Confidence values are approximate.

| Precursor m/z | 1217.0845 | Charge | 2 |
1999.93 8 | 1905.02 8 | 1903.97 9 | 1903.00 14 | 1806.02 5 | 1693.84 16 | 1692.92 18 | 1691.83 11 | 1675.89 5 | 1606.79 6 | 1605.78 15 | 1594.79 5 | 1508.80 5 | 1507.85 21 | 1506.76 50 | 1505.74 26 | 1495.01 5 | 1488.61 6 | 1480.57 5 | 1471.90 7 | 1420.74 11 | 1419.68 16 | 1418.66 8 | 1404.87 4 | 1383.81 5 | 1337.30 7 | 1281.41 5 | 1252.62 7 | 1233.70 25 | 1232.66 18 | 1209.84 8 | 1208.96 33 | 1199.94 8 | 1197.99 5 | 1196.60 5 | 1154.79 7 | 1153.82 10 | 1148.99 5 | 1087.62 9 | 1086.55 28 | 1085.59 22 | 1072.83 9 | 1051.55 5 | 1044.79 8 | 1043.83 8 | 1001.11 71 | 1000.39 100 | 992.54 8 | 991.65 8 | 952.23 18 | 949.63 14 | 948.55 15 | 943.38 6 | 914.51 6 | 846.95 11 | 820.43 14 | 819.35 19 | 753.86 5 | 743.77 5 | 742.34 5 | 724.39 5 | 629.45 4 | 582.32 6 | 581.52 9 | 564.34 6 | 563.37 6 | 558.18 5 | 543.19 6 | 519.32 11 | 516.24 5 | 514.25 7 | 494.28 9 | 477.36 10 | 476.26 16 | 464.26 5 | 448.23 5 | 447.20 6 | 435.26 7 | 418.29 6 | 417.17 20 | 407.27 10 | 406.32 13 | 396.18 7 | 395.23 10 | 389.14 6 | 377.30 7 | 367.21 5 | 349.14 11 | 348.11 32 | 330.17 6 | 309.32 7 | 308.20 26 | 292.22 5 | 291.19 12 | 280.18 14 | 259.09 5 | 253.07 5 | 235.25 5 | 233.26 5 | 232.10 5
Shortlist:
- (fo)-VYGSPPISVSWFHEGNEISSGR [0.85]
- none of these [0.15]
Elemental formula: C109H157N29O35; Calculated monoisotopic mass: 2432.1397 Da; Bond coverage: 15 of 21; Organism: Homo sapiens; Observed mass: 2432.154 Da
Labelled peaks: 232.10 [y2], 291.19 [b2], 330.17 [b3-H2O], 348.11 [b3], 406.32 [y4], 417.17 [b4-H2O], 418.29 [b4-H2O 13C], 435.26 [b4], 514.25 [b5-H2O], 519.32 [y5], 629.45 [b6], 724.39 [b7-H2O], 742.34 [b7], 819.35 [y8], 948.55 [y9], 1000.39 [y18(2+)], 1085.59 [y10], 1153.82 [y21(2+)], 1208.96 [precursor-NH3(2+)], 1232.66 [y11], 1418.66 [y12], 1505.74 [y13], 1691.83 [y15]

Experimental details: Organism(s): Homo sapiens. The sample: material: skeletal muscle biopsy; clinical group: healthy (no neuromuscular disorder); extract: whole tissue protein lysate, tryptic digest. Digestion of the proteins employed trypsin. Acquisition details: instrument Orbitrap Fusion Lumos, fragmentation HCD. The fragment scans are low resolution (about ±0.5 m/z).